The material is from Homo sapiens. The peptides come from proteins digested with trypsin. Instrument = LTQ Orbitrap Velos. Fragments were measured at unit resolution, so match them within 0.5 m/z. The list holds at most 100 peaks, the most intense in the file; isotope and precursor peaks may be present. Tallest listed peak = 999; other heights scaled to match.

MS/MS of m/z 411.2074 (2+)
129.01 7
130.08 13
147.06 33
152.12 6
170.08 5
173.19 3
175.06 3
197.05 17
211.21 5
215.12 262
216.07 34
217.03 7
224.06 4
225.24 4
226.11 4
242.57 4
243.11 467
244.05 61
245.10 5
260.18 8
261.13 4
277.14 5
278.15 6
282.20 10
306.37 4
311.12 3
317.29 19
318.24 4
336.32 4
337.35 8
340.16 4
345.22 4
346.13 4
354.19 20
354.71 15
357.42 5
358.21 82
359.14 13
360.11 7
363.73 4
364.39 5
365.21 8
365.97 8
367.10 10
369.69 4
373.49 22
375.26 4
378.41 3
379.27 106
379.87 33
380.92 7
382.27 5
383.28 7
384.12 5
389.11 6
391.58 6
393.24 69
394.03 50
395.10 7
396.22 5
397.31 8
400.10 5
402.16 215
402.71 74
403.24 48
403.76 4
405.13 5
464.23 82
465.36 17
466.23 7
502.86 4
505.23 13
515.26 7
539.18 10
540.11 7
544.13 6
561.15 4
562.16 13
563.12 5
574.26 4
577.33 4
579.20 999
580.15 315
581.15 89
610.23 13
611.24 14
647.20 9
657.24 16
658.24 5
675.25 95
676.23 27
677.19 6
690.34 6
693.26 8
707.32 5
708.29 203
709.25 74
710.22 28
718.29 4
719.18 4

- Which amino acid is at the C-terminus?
  Lysine, written K.

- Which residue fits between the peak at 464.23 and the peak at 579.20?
  A residue mass of 115.03, that of aspartate (D), matches the observed gap of 114.97.

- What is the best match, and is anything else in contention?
  LEDM(+15.99)GLK, probability 99%

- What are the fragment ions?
  147.06: y1 | 215.12: a2 | 243.11: b2 | 358.21: b3 | 359.14: b3 isotope | 402.16: precursor-H2O++ | 464.23: y4 | 465.36: y4 isotope | 579.20: y5 | 580.15: y5 isotope | 675.25: b6 | 676.23: b6 isotope | 708.29: y6 | 709.25: y6 isotope

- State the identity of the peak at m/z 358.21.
  You are looking at b3 at m/z 358.21, which corresponds to the first 3 residues (LED), charge 1+.